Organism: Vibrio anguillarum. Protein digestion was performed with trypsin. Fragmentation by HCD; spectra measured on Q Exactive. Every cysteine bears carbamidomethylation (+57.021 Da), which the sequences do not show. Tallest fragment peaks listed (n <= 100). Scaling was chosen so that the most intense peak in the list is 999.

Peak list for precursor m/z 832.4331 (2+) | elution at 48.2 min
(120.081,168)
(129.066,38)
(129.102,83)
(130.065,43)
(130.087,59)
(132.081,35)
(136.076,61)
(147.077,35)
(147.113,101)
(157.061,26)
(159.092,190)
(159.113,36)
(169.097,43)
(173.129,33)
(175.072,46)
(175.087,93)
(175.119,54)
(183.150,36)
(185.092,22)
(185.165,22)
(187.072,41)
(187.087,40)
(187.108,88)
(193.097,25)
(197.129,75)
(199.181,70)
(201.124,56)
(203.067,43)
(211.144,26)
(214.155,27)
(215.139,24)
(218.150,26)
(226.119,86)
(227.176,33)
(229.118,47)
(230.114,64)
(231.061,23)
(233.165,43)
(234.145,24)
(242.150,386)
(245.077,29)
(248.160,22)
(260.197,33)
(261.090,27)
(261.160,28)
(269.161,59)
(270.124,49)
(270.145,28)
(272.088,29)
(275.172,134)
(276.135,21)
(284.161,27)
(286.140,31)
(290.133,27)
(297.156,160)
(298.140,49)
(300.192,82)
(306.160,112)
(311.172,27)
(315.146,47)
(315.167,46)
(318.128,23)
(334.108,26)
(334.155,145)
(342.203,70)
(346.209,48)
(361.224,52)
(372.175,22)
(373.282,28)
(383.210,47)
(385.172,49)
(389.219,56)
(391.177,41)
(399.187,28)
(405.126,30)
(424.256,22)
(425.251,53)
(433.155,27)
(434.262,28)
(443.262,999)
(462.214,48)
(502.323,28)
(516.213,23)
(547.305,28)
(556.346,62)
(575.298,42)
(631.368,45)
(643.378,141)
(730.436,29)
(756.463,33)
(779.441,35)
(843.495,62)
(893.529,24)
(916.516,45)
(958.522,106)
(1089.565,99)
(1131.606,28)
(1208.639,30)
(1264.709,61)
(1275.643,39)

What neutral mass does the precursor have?
Using (m/z − 1.00728) × 2, the mass is 1662.852 Da.

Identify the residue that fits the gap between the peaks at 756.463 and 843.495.
That is a gap of 87.032, so it matches serine (S) (residue mass 87.032).

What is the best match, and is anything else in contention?
GAIFWMDSISIPAGAK
Certainty: 0.99

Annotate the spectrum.
120.081 (F immonium) | 129.066 (b2) | 129.102 (y1-H2O) | 130.087 (y1-NH3) | 147.113 (y1) | 159.092 (W immonium) | 169.097 (internal-PA) | 175.072 (internal-DS-CO) | 183.150 (internal-IP-CO) | 201.124 (y2-NH3) | 203.067 (internal-DS) | 211.144 (internal-IP) | 214.155 (a3) | 218.150 (y2) | 226.119 (internal-PAG) | 233.165 (internal-IF-CO) | 242.150 (b3) | 261.160 (internal-IF) | 275.172 (y3) | 290.133 (internal-WM-CO) | 297.156 (internal-PAGA) | 306.160 (internal-FW-CO) | 318.128 (internal-WM) | 334.108 (internal-MDS) | 334.155 (internal-FW) | 346.209 (y4) | 361.224 (a4) | 389.219 (b4) | 433.155 (internal-WMD) | 443.262 (y5) | 547.305 (a5) | 556.346 (y6) | 575.298 (b5) | 643.378 (y7) | 756.463 (y8) | 843.495 (y9) | 958.522 (y10) | 1089.565 (y11) | 1275.643 (y12)

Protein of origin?
Putrescine-binding periplasmic protein (ERJ77_00295, A0AAW4B5N2), residues 248 to 263; it is shared, with other genes numbering 2.

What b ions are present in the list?
b2, b3, b4 and b5.

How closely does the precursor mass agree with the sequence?
The error is +4.6 ppm, given a calculated m/z of 832.4293.

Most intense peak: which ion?
For m/z 443.262, the assignment is y5: the last 5 residues (PAGAK), charge 1+.